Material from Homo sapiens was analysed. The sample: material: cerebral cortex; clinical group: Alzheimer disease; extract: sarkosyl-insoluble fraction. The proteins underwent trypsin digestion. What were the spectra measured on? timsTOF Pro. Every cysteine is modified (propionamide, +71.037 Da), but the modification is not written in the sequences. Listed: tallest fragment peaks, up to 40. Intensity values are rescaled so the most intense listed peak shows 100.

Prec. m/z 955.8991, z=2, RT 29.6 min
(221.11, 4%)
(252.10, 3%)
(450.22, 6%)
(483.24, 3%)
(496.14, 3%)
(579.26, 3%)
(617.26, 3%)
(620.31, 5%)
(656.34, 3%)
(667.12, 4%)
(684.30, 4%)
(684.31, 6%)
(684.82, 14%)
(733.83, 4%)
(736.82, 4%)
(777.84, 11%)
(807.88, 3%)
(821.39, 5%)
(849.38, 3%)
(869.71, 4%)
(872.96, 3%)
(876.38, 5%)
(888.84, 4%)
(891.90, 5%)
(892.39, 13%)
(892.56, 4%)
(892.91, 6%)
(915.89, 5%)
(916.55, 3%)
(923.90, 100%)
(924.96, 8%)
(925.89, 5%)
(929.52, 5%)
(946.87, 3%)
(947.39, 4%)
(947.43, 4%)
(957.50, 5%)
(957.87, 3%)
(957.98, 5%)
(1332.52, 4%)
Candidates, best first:
#1 (ac)-AEDADM(ox)RNELEEM(ox)QR: fairly confident
Elemental formula: C73H119N23O33S2
Monoisotopic mass: 1909.7782 Da
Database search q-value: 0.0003
Protein: Synaptosomal-associated protein 25 (SNAP25, P60880)
Species: Homo sapiens
Measured neutral mass: 1909.784 Da
Residues whose order the peaks leave open: A1-D5, M6-E9, L10-E11, M13-R15
Marked peaks: 450.22 -> y_3, 579.26 -> y_4, 821.39 -> y_6, 684.31 -> y_10++, 923.90 -> prec-CH4SO++, 947.39 -> prec-NH3++